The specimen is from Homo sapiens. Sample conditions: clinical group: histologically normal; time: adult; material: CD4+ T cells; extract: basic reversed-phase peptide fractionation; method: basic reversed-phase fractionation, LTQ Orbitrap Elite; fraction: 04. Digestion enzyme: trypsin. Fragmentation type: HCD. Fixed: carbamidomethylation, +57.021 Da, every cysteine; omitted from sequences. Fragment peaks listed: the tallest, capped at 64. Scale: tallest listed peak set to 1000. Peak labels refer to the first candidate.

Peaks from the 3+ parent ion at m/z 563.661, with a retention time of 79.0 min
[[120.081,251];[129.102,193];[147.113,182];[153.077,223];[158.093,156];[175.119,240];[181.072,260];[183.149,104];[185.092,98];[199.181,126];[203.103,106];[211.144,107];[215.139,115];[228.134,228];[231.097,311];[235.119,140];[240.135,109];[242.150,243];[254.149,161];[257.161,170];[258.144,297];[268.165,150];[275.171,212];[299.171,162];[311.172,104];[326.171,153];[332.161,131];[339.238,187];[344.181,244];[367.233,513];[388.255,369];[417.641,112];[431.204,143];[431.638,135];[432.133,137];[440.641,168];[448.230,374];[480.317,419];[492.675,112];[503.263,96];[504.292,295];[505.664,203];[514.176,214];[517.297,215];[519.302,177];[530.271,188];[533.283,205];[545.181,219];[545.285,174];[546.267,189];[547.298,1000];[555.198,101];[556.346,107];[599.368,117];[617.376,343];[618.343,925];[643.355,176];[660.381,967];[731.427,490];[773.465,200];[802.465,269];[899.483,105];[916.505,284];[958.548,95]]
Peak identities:
147.113,y1
275.171,y2
388.255,y3
517.297,y4
618.343,y5
731.427,y6
802.465,y7
916.505,y8
181.072,b1
448.230,b4
547.298,b5
660.381,b6
773.465,b7
958.548,b9
129.102,y1-18
257.161,y2-18
258.144,y2-17
899.483,y8-17
153.077,a1
519.302,a5
183.149,int PI-28
203.103,int TE-28
211.144,int PI
215.139,int IT
228.134,int LN
231.097,int TE
242.150,int LQ
268.165,int PIG
299.171,int LNA
326.171,int ITE-18
344.181,int ITE
367.233,int PIGV
480.317,int PIGVL
Peptide call: (carb)-HPIGVLLNAITELQK [high]
Molecular formula: C76H129N21O22
Cleavages seen: 12 of 14
From protein: Protein MEMO1 (MEMO1, Q9Y316)
Protein's organism: Homo sapiens
Order not fixed by the main ion series: P2-G4